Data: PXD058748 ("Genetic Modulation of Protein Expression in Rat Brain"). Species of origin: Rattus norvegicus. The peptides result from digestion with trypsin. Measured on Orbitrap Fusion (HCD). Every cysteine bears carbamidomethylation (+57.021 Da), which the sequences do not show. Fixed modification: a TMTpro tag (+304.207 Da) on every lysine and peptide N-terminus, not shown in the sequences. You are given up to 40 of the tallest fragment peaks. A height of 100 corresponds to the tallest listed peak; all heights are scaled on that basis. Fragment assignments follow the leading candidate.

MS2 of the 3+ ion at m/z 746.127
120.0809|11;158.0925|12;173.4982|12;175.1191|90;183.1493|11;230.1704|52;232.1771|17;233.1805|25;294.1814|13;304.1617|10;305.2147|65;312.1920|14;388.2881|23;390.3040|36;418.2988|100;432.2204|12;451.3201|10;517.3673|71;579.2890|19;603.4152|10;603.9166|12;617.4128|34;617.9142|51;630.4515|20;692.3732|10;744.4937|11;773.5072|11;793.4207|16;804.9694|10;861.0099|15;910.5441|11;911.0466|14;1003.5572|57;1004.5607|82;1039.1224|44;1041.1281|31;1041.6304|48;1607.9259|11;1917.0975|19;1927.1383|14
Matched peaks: 120.0809 is F immonium, 158.0925 is y1-NH3+, 175.1191 is y1+, 294.1814 is internal PIT-H2O, 304.1617 is y2+, 305.2147 is tag ion, 312.1920 is internal PIT, 390.3040 is a1+, 418.2988 is b1+, 432.2204 is y3+, 517.3673 is b2+, 579.2890 is y4+, 617.4128 is b6++, 617.9142 is b6++ isotope, 630.4515 is b3+, 692.3732 is y5+, 744.4937 is b4+, 793.4207 is y6+, 1003.5572 is y8+
Candidates:
- LVINGKPITIFQER (0.99)
Chemical formula: C91[13C]14H176N22[15N]4O26; Monoisotopic mass: 2235.3600 Da; Bonds covered: 11 of 13; Measured neutral mass: 2235.359 Da; Order taken from the database: G5-K6, P7-I8